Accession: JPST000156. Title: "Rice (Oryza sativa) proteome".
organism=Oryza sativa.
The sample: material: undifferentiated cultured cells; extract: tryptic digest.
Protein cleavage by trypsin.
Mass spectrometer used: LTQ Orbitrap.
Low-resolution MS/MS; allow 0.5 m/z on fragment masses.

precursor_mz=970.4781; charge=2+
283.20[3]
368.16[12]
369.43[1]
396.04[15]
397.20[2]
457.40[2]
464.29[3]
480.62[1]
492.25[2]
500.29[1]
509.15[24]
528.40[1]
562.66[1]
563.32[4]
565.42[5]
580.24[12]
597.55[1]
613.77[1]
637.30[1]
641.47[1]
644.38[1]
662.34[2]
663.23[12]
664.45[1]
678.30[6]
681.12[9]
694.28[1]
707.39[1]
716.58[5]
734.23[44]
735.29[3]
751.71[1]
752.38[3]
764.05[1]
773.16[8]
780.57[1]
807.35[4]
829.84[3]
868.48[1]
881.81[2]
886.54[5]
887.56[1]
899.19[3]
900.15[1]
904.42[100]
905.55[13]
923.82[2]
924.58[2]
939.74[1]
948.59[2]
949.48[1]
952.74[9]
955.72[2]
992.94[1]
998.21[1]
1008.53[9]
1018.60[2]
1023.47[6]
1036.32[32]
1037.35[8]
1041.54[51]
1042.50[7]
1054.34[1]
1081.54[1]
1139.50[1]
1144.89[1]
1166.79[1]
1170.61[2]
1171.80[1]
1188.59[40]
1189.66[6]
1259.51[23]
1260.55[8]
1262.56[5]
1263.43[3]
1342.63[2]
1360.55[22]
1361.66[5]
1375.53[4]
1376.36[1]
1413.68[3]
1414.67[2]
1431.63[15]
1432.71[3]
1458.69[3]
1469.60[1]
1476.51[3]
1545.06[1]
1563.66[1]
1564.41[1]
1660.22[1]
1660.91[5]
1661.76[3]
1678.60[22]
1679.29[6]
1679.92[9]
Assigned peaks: 464.29 = y4+ | 565.42 = y5+ +T | 678.30 = y6+ +L | 807.35 = y7+ +E | 904.42 = y8+ +P | 1041.54 = y9+ +H | 1188.59 = y10+ +F | 1259.51 = y11+ +A | 1360.55 = y12+ +T | 1431.63 = y13+ +A | 283.20 = b3+ +[-17.0265]-QGN | 396.04 = b4+ +I | 509.15 = b5+ +L | 580.24 = b6+ +A | 752.38 = b8+ +TA | 899.19 = b9+ +F | 1036.32 = b10+ +H | 1262.56 = b12+ +PE | 1375.53 = b13+ +L | 1476.51 = b14+ +T | 1678.60 = b16+ +SD | 1023.47 = y9-H2O+ | 1170.61 = y10-H2O+ | 1413.68 = y13-H2O+ | 563.32 = b6-NH3+ | 663.23 = b7-H2O+ | 734.23 = b8-H2O+ | 1018.60 = b10-H2O+ | 1458.69 = b14-H2O+ | 1660.91 = b16-H2O+ | 368.16 = a4+ | 1008.53 = a10+ | 681.12 = b7+ or y12++ | 397.20 = b4+ 13C | 900.15 = b9+ 13C | 905.55 = y8+ 13C | 1037.35 = b10+ 13C | 1042.50 = y9+ 13C | 1171.80 = y10-H2O+ 13C | 1189.66 = y10+ 13C | 1260.55 = y11+ 13C | 1263.43 = b12+ 13C | 1361.66 = y12+ 13C | 1376.36 = b13+ 13C | 1432.71 = y13+ 13C
Sequence: [-17.0265]-QGNILATAFHPELTSDSR
ID confidence: 0.99
Calculated mass: 1938.9436 Da
Bonds covered: 13 of 17
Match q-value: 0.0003